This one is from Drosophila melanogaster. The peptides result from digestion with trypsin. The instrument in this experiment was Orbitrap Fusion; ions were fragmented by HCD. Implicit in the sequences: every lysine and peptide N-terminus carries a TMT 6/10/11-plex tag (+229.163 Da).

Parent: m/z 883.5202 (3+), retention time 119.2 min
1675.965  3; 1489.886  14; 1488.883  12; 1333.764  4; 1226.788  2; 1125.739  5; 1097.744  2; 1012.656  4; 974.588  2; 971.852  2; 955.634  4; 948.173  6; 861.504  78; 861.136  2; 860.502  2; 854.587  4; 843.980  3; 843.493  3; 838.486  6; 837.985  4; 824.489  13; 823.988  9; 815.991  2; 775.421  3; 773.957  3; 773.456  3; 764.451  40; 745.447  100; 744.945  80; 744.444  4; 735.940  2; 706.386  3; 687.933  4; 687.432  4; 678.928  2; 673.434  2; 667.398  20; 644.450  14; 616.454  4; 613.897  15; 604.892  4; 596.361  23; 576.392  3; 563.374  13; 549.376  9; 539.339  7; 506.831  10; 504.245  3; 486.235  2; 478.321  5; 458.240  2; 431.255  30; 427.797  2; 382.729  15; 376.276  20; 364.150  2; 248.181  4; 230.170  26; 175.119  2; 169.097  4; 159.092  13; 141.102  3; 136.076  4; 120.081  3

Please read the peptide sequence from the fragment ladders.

The neutral mass of the precursor (m/z 883.5202, 3+) is 2647.539 Da.

Series: y; read from: C-terminus; start: water plus a proton (19.018):
y1 376.276: +357.258 = K(+229.16)
y2 539.339: +163.063 = Y
y3 596.361: +57.022 = G
y4 667.398: +71.037 = A
y5 764.451: +97.053 = P
y6 861.504: +97.053 = P
y7 974.588: +113.084 = L/I
From the last y ion to the intact peptide (MH+): 1673.96 = residues not identified by this step

b series, read from the N-terminus, starting from a proton (1.007):
b2 644.450: +643.443 = tentatively G + K(+229.16), after taking off the terminal +229.16, order unknown
b4 854.587: +210.137 = tentatively L/I + P, order unknown
b5 955.634: +101.047 = T
b6 1012.656: +57.022 = G
b7 1125.739: +113.083 = L/I
b8 1226.788: +101.049 = T
b10 1488.883: +262.095 = tentatively D + F, or M + M, order unknown

From b 1488.883, y 974.588 and the neutral mass: 186.08 = W

So far the sequence reads [gap 643.443][gap 210.137]TGLT[gap 262.095]WLPPAGYK, with masses in place of the unread parts. L = Leu or Ile.

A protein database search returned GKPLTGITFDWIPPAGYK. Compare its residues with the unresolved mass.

643.443 = [TMT6plex]-GK[TMT6plex] (calculated 643.442)
210.137 = PL (calculated 210.137)
262.095 = FD (calculated 262.095)
Peptide mass: 2647.535 Da (calculated).

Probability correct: 99%
Identified fragments: 376.276 y1, 539.339 y2, 596.361 y3, 667.398 y4, 764.451 y5, 382.729 y5 2+, 861.504 y6, 431.255 y6 2+, 974.588 y7, 644.450 b2, 854.587 b4, 427.797 b4 2+, 955.634 b5, 478.321 b5 2+, 1012.656 b6, 506.831 b6 2+, 1125.739 b7, 563.374 b7 2+, 1226.788 b8, 613.897 b8 2+, 687.432 b9 2+, 1488.883 b10, 744.945 b10 2+, 837.985 b11 2+, 604.892 b8-H2O 2+, 735.940 b10-H2O 2+, 616.454 a2, 1097.744 a7, 141.102 internal PA-CO, 169.097 internal PA, 364.150 internal TFD, 486.235 internal PPAGY, 120.081 F immonium, 136.076 Y immonium, 159.092 W immonium, 230.170 tag ion, 687.933 b9 2+ iso1, 745.447 b10 2+ iso1, 838.486 b11 2+ iso1, 1489.886 b10 iso1